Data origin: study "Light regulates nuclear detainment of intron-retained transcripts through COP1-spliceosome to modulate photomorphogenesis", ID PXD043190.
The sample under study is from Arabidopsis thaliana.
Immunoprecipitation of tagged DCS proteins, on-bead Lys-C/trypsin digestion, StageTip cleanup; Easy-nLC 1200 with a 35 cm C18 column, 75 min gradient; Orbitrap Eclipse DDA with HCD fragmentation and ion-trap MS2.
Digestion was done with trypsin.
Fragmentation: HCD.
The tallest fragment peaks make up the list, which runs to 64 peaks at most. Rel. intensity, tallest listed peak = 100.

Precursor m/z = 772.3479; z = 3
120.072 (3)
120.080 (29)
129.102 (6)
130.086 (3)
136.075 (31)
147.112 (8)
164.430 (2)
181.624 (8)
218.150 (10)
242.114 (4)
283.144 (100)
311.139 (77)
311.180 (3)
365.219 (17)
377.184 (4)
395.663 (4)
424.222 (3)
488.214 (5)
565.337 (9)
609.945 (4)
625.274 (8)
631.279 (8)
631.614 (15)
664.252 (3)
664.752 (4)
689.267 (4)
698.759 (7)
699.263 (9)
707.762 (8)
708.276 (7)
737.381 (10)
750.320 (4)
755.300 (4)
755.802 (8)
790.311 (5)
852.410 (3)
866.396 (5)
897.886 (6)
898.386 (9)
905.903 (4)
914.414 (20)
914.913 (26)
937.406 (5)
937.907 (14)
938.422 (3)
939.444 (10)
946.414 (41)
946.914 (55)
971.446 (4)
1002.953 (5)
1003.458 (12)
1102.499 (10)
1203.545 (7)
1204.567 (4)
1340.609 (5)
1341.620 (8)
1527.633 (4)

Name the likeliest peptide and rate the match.
FYLPGSYM(+15.99)HTYSDGDSIFAK
Match probability: 99%
Competing matches: none in contention

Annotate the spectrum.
{"147.112": "y1 +K", "218.150": "y2 +A", "365.219": "y3 +F", "565.337": "y5 +SI", "737.381": "y7 +GD", "852.410": "y8 +D", "939.444": "y9 +S", "1102.499": "y10 +Y", "1203.545": "y11 +T", "1340.609": "y12 +H", "897.886": "y16++", "946.414": "y17++ +P", "631.279": "y17+++", "1002.953": "y18++ +L", "311.139": "b2 +FY", "424.222": "b3 +L", "129.102": "y1-H2O", "130.086": "y1-NH3", "914.414": "y17-CH4SO++", "937.406": "y17-H2O++", "937.907": "y17-NH3++", "283.144": "a2", "242.114": "int. PGS", "689.267": "int. PGSYM(+15.99)H", "120.080": "Imm-F", "136.075": "Imm-Y", "631.614": "y17+++ isotope", "898.386": "y16++ isotope", "914.913": "y17-CH4SO++ isotope", "946.914": "y17++ isotope", "1003.458": "y18++ isotope", "1341.620": "y12 isotope"}